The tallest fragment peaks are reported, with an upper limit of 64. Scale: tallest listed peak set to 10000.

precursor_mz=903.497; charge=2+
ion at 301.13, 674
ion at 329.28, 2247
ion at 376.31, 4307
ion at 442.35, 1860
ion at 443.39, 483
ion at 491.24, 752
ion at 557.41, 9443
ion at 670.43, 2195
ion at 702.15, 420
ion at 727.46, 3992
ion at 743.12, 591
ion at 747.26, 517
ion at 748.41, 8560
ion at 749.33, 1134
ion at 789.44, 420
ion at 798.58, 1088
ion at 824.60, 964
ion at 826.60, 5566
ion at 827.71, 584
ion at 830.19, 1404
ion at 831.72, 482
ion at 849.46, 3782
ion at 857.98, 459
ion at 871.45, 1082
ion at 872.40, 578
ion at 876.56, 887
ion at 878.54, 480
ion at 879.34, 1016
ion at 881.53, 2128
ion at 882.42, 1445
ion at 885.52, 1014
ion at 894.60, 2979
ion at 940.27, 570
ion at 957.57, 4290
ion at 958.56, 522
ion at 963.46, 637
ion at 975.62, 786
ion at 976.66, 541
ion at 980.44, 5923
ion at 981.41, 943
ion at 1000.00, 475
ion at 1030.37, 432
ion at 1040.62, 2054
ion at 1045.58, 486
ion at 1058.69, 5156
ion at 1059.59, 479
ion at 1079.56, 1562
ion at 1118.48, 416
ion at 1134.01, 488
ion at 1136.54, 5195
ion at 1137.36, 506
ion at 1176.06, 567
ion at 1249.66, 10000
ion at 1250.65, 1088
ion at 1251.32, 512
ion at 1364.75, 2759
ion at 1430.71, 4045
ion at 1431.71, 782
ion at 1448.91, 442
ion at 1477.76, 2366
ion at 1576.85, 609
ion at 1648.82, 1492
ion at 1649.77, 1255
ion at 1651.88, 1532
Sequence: [TMT6plex]-VIDLGVMTPC[Carbamidomethyl]DK[TMT6plex]
Probability: 99%
Mods: a TMT 6/10/11-plex tag on the N-terminus, carbamidomethylation on C10 and a TMT 6/10/11-plex tag on K12 | Elemental formula: C73[13C]8H138N16[15N]2O23S2 | Matched intensity: 80% | Measured neutral mass: 1804.979 Da
Assigned peaks:
ion at 301.13, 674 = a1
ion at 329.28, 2247 = b1
ion at 376.31, 4307 = y1
ion at 442.35, 1860 = b2
ion at 443.39, 483 = b2 iso1
ion at 491.24, 752 = y2
ion at 557.41, 9443 = b3
ion at 670.43, 2195 = b4
ion at 702.15, 420 = n/a
ion at 727.46, 3992 = b5
ion at 743.12, 591 = n/a
ion at 747.26, 517 = n/a
ion at 748.41, 8560 = y4
ion at 749.33, 1134 = y4 iso1
ion at 789.44, 420 = n/a
ion at 798.58, 1088 = a6
ion at 824.60, 964 = n/a
ion at 826.60, 5566 = b6
ion at 827.71, 584 = b6 iso1
ion at 830.19, 1404 = n/a
ion at 831.72, 482 = n/a
ion at 849.46, 3782 = y5
ion at 857.98, 459 = n/a
ion at 871.45, 1082 = n/a
ion at 872.40, 578 = n/a
ion at 876.56, 887 = n/a
ion at 878.54, 480 = n/a
ion at 879.34, 1016 = n/a
ion at 881.53, 2128 = n/a
ion at 882.42, 1445 = n/a
ion at 885.52, 1014 = n/a
ion at 894.60, 2979 = parent-H2O(2+)
ion at 940.27, 570 = n/a
ion at 957.57, 4290 = b7
ion at 958.56, 522 = b7 iso1
ion at 963.46, 637 = y6-NH3
ion at 975.62, 786 = n/a
ion at 976.66, 541 = n/a
ion at 980.44, 5923 = y6
ion at 981.41, 943 = y6 iso1
ion at 1000.00, 475 = n/a
ion at 1030.37, 432 = n/a
ion at 1040.62, 2054 = b8-H2O
ion at 1045.58, 486 = n/a
ion at 1058.69, 5156 = b8
ion at 1059.59, 479 = b8 iso1
ion at 1079.56, 1562 = y7
ion at 1118.48, 416 = y8-H2O
ion at 1134.01, 488 = n/a
ion at 1136.54, 5195 = y8
ion at 1137.36, 506 = y8 iso1
ion at 1176.06, 567 = n/a
ion at 1249.66, 10000 = y9
ion at 1250.65, 1088 = y9 iso1
ion at 1251.32, 512 = n/a
ion at 1364.75, 2759 = y10
ion at 1430.71, 4045 = b11
ion at 1431.71, 782 = b11 iso1
ion at 1448.91, 442 = n/a
ion at 1477.76, 2366 = y11
ion at 1576.85, 609 = n/a
ion at 1648.82, 1492 = n/a
ion at 1649.77, 1255 = n/a
ion at 1651.88, 1532 = n/a

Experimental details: Organism of origin: Homo sapiens. Digestion: trypsin. Recorded with CID fragmentation (instrument: Orbitrap Fusion Lumos). Fragments were measured at unit resolution, so match them within 0.5 m/z.